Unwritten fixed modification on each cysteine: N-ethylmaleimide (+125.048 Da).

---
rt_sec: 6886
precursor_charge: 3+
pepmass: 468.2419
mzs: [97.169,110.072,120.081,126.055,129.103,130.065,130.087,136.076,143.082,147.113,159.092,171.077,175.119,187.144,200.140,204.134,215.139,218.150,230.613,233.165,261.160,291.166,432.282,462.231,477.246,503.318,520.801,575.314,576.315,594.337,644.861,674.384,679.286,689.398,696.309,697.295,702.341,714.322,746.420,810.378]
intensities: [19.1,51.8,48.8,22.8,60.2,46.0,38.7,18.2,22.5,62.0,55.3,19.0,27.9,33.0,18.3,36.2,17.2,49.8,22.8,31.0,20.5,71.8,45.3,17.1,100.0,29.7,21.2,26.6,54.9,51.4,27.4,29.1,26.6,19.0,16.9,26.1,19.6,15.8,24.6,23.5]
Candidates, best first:
1. (+26)-QYHTTGLVWSGK: 55%
Measured neutral mass: 1401.704 Da
Interpreted peaks: 147.113 y1; 204.134 y2; 291.166 y3; 477.246 y4; 576.315 y5; 689.398 y6; 746.420 y7; 714.322 b6; 129.103 y1-H2O; 130.087 y1-NH3; 230.613 y4-NH3++; 696.309 b6-H2O; 697.295 b6-NH3; 810.378 b7-NH3; 110.072 imm H; 136.076 imm Y; 159.092 imm W

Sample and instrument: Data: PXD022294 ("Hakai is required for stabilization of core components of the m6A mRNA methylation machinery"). The sample is from Drosophila melanogaster. Recorded for this sample: strain: S2R+; material: cells; genotype: control knockdown (lacZ dsRNA). The protein sample was treated with trypsin for digestion. Fragment spectra were generated by HCD and measured on Q Exactive Plus.